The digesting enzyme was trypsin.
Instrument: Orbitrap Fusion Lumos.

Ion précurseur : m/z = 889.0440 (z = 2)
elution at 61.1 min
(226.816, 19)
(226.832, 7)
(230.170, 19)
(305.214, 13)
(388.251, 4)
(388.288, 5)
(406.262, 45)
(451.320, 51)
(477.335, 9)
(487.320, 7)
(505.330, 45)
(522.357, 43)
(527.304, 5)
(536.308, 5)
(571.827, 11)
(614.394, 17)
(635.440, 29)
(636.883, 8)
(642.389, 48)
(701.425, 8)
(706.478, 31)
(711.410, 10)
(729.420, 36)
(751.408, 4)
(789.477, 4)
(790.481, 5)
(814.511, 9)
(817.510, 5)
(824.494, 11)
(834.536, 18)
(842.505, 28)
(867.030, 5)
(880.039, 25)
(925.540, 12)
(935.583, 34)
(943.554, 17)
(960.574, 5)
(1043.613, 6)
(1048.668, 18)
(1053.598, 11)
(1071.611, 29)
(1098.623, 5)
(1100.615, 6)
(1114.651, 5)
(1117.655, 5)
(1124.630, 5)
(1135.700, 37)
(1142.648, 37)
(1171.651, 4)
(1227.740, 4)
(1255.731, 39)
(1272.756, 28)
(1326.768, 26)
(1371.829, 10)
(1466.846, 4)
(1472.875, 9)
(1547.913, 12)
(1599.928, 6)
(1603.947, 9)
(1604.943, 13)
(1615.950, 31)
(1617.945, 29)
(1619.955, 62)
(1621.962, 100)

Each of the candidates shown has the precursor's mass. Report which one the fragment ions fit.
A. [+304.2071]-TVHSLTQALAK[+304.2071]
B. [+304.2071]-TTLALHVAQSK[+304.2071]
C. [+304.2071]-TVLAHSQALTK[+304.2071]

Result: A, [+304.2071]-TVHSLTQALAK[+304.2071]. Matched b and y fragment ions: 23 for A, 4 for B and 7 for C.

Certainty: 0.99
Assigned peaks:
cleaved tag	305.214
b1	406.262
y1	451.320
a2	477.335
b2-H2O	487.320
b2	505.330
y2	522.357
b7-H2O^2	527.304
b7^2	536.308
b8^2	571.827
a3	614.394
y3	635.440
y9^2	636.883
b3	642.389
a4	701.425
y4	706.478
b4-H2O	711.410
b4	729.420
a5	814.511
y5-NH3	817.510
b5-H2O	824.494
y5	834.536
b5	842.505
parent-H2O^2	880.039
b6-H2O	925.540
y6	935.583
b6	943.554
a7	1043.613
y7	1048.668
b7-H2O	1053.598
b7	1071.611
a8	1114.651
b8-H2O	1124.630
y8	1135.700
b8	1142.648
a9	1227.740
b9	1255.731
y9	1272.756
b10	1326.768
y10	1371.829